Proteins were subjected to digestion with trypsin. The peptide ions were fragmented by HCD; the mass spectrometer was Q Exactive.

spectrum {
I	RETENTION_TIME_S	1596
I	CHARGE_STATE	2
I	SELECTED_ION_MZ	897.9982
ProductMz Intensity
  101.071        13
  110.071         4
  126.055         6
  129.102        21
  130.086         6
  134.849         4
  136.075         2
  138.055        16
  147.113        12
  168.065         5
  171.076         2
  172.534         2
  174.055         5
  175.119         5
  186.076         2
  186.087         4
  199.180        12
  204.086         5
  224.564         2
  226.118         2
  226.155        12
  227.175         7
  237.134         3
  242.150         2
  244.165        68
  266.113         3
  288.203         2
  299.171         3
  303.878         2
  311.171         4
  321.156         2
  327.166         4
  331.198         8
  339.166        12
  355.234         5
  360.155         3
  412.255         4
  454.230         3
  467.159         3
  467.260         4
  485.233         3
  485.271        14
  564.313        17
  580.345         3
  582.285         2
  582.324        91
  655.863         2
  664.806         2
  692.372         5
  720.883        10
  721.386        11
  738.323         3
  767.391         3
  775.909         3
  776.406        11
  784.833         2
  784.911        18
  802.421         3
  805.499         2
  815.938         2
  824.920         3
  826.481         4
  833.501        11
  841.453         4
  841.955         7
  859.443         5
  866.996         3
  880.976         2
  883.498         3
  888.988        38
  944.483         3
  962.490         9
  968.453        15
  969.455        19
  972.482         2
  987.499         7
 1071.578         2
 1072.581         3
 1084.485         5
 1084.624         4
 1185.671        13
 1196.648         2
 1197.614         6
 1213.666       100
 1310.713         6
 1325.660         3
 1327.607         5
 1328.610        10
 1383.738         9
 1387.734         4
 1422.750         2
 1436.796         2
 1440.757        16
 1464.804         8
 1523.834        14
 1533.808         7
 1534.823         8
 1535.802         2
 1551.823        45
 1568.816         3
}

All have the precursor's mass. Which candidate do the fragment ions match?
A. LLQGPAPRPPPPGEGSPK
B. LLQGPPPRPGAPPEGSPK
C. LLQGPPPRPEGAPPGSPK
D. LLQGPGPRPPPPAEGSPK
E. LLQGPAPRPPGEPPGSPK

E: LLQGPAPRPPGEPPGSPK. Looking at matched b and y ions, we get 19 for A, 17 for B, 21 for C, 16 for D and 24 for E.

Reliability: firm, 99%
Ions assigned:
ion	m/z
b12	1213.666
y6	582.324
y2	244.165
b16	1551.823
prec-H2O++	888.988
y1-H2O	129.102
y16++	784.911
y6-H2O	564.313
y15	1440.757
a16	1523.834
y5	485.271
a12	1185.671
immonium Q	101.071
int. PPGS	339.166
y2-H2O	226.155
y1	147.113
a2	199.180
y15++ iso1	721.386
b8	833.501
y15++	720.883
y14	1383.738
y10	962.490
b16-H2O iso1	1534.823
b15	1464.804
y3	331.198
b16-H2O	1533.808
y17++ iso1	841.955
b2	227.175
b13	1310.713
y1-NH3	130.086
y14++	692.372
b3	355.234
y17++	841.453
y5-H2O	467.260
b4	412.255
b11	1084.624
int. QG	186.087
b6	580.345
y16-H2O++	775.909
y10-H2O	944.483
y16	1568.816
int. LQG	299.171
y15-H2O	1422.750
b12-NH3	1196.648
b13++	655.863
a8	805.499
b17-H2O++	815.938
int. GPA	226.118
int. LQ	242.150
a15	1436.796